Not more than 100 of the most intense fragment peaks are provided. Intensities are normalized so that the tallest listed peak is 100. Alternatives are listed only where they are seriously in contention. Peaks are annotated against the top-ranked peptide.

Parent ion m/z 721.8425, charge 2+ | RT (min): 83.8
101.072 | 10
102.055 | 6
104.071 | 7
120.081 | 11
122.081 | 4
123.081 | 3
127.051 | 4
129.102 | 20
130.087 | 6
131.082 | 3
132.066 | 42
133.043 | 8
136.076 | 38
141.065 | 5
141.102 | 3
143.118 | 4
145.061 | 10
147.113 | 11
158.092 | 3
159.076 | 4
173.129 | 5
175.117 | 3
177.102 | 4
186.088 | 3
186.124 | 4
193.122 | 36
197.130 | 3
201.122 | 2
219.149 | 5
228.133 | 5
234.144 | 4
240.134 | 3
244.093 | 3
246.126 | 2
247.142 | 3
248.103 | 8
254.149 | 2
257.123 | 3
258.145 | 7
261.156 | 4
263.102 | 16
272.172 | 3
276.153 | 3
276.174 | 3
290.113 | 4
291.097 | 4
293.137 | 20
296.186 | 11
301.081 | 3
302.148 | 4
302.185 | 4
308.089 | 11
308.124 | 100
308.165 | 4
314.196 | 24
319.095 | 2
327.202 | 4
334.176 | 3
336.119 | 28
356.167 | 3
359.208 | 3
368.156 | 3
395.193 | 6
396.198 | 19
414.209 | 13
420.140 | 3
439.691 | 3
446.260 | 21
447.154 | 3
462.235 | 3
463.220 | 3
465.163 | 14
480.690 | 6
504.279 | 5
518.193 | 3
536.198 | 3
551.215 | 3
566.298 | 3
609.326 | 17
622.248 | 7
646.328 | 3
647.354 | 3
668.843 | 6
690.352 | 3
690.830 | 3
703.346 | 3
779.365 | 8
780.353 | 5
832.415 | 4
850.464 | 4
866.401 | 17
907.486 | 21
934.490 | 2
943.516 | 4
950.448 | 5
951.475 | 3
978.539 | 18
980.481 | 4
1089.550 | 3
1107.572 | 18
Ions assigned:
  101.072 imm. Q
  102.055 imm. E
  129.102 y1-H2O
  130.087 y1-NH3
  136.076 imm. Y
  145.061 a1
  147.113 y1
  257.123 AGQ internal
  258.145 y2-H2O
  276.153 y2
  308.124 a2
  334.176 LYG internal
  336.119 b2
  446.260 y4
  447.154 b3-H2O
  462.235 GQLY internal
  463.220 YGLE internal
  465.163 b3
  518.193 b4-H2O
  536.198 b4
  609.326 y5
  850.464 y7
  907.486 y8
  1089.550 y10-H2O
  1107.572 y10
Peptide: D[+57.0215]YEAGQLYGLEK - 0.45; else [+57.0215]-DYEAGQLYGLEK - 0.25; else none of these - 0.30
The site of the modification is ambiguous.

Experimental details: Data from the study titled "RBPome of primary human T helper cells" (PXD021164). The sample was obtained from Homo sapiens. Sample details: material: CD4+ T helper cells (TH0 culture); treatment: UV crosslinking; extract: oligo-dT RNA interactome capture eluate, RNase treated. The protein sample was treated with trypsin for digestion. Peptides were fragmented with HCD and the spectra were recorded on Q Exactive HF.